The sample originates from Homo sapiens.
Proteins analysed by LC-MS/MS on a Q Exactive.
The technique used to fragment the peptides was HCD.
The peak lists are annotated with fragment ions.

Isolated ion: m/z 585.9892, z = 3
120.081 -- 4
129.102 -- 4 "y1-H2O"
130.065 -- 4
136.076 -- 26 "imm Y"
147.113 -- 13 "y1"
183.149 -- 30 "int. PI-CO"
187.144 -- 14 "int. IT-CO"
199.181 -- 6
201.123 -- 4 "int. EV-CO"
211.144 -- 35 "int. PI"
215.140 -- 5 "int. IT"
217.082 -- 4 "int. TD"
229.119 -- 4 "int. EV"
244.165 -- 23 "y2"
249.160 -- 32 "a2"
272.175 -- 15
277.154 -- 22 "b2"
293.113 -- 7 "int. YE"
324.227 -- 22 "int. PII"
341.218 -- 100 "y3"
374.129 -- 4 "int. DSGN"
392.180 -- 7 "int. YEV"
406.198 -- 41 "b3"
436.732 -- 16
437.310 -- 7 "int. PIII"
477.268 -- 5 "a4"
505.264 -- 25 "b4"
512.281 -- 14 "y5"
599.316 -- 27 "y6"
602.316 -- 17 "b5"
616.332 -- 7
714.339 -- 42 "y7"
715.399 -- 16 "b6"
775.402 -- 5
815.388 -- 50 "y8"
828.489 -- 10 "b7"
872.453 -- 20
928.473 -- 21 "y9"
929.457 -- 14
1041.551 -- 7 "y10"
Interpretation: IYEVPIIITDSGNPPK
Reliability: 99%
Theoretical neutral mass: 1754.9455 Da; Precursor error: +0.2 ppm; Bond coverage: 13 of 15; Neutral mass: 1754.946 Da; Residues whose order the peaks leave open: I1-Y2, G12-N13